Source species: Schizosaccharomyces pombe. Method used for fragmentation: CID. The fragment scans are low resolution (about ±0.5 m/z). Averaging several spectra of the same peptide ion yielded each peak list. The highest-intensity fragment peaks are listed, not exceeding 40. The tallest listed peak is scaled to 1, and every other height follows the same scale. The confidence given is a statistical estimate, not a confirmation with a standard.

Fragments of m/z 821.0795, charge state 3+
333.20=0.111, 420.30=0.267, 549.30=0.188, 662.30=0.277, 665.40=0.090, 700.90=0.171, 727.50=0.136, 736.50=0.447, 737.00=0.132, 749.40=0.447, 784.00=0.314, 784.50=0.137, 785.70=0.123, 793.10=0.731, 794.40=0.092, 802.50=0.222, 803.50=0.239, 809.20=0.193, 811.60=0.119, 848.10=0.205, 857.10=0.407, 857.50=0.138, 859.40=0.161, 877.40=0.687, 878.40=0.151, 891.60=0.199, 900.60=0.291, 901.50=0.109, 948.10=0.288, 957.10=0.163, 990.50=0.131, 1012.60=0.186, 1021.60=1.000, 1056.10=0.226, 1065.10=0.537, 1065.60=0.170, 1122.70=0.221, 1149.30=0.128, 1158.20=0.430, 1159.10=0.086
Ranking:
- RPLEC(+57.02)ATETTAVAAIGASIESDAK - 99%
Share of listed intensity explained: 81%
Cleavages seen: 11 of 23
Peak assignments: y3 +DAK = 333.20, y4 +S = 420.30, y5 +E = 549.30, y6 +I = 662.30, y7 +S = 749.40, y9 +GA = 877.40, y10 +I = 990.50, b12²⁺ = 665.40, b13²⁺ +A = 700.90, b14²⁺ +A = 736.50, b15²⁺ +I = 793.10, b17²⁺ +GA = 857.10, b18²⁺ +S = 900.60, b19²⁺ +I = 957.10, b20²⁺ +E = 1021.60, b21²⁺ +S = 1065.10, b22²⁺ +D = 1122.70, b23²⁺ +A = 1158.20, b15-H2O²⁺ = 784.00, b17-H2O²⁺ = 848.10, b18-H2O²⁺ = 891.60, b19-H2O²⁺ = 948.10, b20-H2O²⁺ = 1012.60, b21-H2O²⁺ = 1056.10, b23-H2O²⁺ = 1149.30, b14-H2O²⁺ or b6 = 727.50, y9 13C = 878.40